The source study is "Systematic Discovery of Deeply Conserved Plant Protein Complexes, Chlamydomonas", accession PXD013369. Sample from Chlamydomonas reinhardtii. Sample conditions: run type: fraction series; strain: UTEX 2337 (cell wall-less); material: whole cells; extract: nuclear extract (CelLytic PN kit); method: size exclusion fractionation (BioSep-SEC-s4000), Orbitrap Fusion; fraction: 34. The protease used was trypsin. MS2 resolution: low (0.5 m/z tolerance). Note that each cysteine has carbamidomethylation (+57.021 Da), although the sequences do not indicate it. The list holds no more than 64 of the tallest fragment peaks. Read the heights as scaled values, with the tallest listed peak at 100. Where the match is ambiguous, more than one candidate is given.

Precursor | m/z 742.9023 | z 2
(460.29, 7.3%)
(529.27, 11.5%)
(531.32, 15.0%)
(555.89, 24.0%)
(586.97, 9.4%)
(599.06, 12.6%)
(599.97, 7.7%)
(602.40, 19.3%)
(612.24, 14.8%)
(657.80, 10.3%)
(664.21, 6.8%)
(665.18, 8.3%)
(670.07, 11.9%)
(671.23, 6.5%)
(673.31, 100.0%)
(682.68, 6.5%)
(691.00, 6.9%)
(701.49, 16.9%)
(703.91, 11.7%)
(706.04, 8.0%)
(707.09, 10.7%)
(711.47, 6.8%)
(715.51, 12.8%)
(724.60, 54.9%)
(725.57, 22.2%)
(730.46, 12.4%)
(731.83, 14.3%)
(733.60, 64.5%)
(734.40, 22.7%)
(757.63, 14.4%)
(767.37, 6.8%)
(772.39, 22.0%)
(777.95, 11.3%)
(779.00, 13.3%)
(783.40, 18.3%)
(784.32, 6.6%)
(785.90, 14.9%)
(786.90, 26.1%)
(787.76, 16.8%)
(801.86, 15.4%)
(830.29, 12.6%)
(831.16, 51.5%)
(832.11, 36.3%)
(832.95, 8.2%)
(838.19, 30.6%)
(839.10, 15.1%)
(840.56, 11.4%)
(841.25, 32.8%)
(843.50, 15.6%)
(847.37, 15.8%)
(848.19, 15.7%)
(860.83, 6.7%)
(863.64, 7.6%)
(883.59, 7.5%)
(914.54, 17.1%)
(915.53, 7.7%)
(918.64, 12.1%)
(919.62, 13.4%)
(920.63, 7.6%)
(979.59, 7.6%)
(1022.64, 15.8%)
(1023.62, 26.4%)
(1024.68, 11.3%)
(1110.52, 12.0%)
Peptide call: QSELLAAAVAAEGVR
Probability: 99%
Could also be: none in contention
Modifications: none | Calculated mass: 1483.7995 Da | Error: -6.3 ppm
Ion assignments: 733.60 prec-H2O 2+, 772.39 y8, 602.40 y6, 914.54 y10, 701.49 y7, 843.50 y9, 531.32 y5, 915.53 y10 isotope, 883.59 b9, 460.29 y4, 767.37 b8-NH3